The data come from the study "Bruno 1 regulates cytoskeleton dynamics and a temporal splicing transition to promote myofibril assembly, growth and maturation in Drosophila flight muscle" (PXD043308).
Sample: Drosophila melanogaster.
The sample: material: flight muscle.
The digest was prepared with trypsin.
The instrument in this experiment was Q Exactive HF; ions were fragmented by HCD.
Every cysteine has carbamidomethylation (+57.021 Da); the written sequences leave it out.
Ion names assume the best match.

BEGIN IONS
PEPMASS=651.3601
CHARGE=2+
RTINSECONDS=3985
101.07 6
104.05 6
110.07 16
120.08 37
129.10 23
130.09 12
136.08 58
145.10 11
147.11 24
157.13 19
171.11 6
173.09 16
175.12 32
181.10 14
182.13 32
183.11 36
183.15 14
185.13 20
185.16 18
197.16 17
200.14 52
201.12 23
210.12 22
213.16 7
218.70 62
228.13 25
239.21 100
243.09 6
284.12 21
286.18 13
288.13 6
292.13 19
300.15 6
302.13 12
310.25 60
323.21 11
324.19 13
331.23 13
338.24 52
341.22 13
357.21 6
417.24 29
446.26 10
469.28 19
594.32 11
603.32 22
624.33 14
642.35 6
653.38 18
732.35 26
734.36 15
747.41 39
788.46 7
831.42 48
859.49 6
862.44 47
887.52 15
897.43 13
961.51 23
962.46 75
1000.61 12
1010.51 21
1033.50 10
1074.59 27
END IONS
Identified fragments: 147.11 (y1 +K); 331.23 (y3 +AL); 446.26 (y4 +D); 747.41 (y7 +GML); 862.44 (y8 +N(deam)); 961.51 (y9 +V); 1074.59 (y10 +L); 228.13 (b2 +QV); 341.22 (b3 +L); 129.10 (y1-H2O); 130.09 (y1-NH3); 210.12 (b2-H2O); 323.21 (b3-H2O); 324.19 (b3-NH3); 101.07 (a1); 200.14 (a2); 642.35 (parent-H2O^2+); 300.15 (LDA internal); 104.05 (immonium M)
Proposed peptide: QVLVN(deam)GMLDALK [99%]
Mods: deamidation on N5; Molecular formula: C57H100N14O18S; Bonds covered: 7 of 11; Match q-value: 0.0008; Protein: GH07286p (Dmel\CG13850, Q9VD14); Protein positions: 439-450; Taxon: Drosophila melanogaster